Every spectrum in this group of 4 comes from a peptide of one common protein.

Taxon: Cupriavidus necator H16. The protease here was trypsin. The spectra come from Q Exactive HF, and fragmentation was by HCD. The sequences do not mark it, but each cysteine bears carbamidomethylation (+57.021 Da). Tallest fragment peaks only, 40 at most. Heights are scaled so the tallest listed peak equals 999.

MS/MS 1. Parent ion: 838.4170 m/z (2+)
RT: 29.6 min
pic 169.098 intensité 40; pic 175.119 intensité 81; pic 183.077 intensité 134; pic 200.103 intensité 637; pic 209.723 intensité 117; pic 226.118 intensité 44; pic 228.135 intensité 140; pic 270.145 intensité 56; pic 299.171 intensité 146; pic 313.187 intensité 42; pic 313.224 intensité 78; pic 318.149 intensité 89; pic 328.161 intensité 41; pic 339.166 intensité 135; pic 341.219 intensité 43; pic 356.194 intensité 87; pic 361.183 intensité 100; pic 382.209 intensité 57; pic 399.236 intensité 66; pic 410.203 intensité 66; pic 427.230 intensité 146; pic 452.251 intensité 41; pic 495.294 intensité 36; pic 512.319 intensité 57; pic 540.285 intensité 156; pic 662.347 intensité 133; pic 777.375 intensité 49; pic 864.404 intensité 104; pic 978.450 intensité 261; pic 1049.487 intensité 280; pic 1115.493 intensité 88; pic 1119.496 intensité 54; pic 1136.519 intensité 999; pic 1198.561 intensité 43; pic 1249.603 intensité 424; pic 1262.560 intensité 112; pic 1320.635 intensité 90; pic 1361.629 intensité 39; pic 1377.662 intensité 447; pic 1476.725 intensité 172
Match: AQVGAISANSDTSIGER - 0.99
Peak labels:
175.119,y1
183.077,b2-NH3
200.103,b2
228.135,internal-QV
299.171,b3
339.166,b4-NH3
341.219,internal-VGAI
356.194,b4
361.183,y3
399.236,a5
410.203,b5-NH3
427.230,b5
662.347,y6
777.375,y7
864.404,y8
978.450,y9
1049.487,y10
1119.496,y11-NH3
1136.519,y11
1249.603,y12
1320.635,y13
1377.662,y14
1476.725,y15

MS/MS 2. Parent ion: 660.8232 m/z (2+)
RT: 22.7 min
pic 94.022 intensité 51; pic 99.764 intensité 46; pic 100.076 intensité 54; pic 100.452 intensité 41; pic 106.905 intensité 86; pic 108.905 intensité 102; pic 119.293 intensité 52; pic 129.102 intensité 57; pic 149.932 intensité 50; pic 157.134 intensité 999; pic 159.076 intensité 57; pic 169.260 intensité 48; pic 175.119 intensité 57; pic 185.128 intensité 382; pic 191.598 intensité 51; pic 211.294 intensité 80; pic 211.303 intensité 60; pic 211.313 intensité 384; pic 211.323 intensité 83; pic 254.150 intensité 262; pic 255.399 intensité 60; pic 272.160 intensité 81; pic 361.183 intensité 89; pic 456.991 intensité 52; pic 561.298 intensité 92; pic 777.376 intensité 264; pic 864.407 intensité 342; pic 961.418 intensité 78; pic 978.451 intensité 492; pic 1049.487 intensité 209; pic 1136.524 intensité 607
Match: AISANSDTSIGER - 0.99
Peak labels:
157.134,a2
159.076,internal-SA
175.119,y1
185.128,b2
254.150,b3-H2O
272.160,b3
361.183,y3
561.298,y5
777.376,y7
864.407,y8
961.418,y9-NH3
978.451,y9
1049.487,y10
1136.524,y11

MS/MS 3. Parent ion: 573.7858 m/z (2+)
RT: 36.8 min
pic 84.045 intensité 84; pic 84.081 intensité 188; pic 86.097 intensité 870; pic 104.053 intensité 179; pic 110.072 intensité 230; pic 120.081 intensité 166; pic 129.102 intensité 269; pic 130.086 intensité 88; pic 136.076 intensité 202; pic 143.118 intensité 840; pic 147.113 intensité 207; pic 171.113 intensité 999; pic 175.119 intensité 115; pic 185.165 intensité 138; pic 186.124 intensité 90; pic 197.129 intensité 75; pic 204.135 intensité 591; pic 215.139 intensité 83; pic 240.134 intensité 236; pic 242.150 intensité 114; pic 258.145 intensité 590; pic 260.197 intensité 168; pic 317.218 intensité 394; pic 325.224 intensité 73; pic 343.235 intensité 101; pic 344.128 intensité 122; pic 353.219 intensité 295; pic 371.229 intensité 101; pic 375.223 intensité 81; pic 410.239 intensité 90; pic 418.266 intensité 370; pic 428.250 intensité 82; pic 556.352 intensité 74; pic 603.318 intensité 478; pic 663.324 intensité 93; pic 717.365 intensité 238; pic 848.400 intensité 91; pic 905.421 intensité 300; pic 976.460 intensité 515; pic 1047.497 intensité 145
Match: VAAGMNPMDLK - 0.99
Peak labels:
84.081,Imm-K-NH3
86.097,Imm-L/I
104.053,Imm-M
129.102,y1-H2O
130.086,y1-NH3
143.118,a2
147.113,y1
171.113,b2
242.150,b3
260.197,y2
344.128,internal-PMD
375.223,y3
603.318,y5
717.365,y6
848.400,y7
905.421,y8
976.460,y9
1047.497,y10

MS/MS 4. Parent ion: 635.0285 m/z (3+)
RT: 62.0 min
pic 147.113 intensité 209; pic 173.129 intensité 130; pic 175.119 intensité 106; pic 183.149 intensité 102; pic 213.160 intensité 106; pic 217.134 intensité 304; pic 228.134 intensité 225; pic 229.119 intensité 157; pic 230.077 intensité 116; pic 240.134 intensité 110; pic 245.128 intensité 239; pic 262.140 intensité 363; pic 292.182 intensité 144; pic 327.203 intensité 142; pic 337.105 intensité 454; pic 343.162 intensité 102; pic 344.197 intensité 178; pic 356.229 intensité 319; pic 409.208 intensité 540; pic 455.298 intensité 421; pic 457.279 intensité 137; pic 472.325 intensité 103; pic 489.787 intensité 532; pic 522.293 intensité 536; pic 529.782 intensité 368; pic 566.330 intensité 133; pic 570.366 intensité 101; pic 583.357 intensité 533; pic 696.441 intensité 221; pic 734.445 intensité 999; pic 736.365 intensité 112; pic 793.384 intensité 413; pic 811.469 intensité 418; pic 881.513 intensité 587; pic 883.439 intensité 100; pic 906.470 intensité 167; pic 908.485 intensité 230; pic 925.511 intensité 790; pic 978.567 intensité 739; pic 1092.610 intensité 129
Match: KQVVQLDNPFVLLFDK - 0.99
Peak labels:
147.113,y1
213.160,internal-VL
217.134,internal-PF-CO
228.134,internal-QV
229.119,internal-LD
230.077,internal-DN
240.134,b2-NH3
245.128,internal-PF
262.140,y2
292.182,b5(2+)
327.203,internal-QVV
343.162,internal-LDN
344.197,internal-PFV
356.229,b3
409.208,y3
455.298,b4
457.279,internal-PFVL
489.787,y8(2+)
522.293,y4
566.330,b5-NH3
570.366,internal-PFVLL
583.357,b5
696.441,b6
734.445,y6
811.469,b7
881.513,y7
908.485,b8-NH3
925.511,b8
978.567,y8
1092.610,y9

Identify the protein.
Chaperonin GroEL (groEL, Q0KDR7).

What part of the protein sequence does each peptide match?
VAAGMNPMDLK (107-117), AQVGAISANSDTSIGER (145-161), AISANSDTSIGER (149-161), KQVVQLDNPFVLLFDK (210-225).

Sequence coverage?
The covered part amounts to 44 of 547 residues (8%).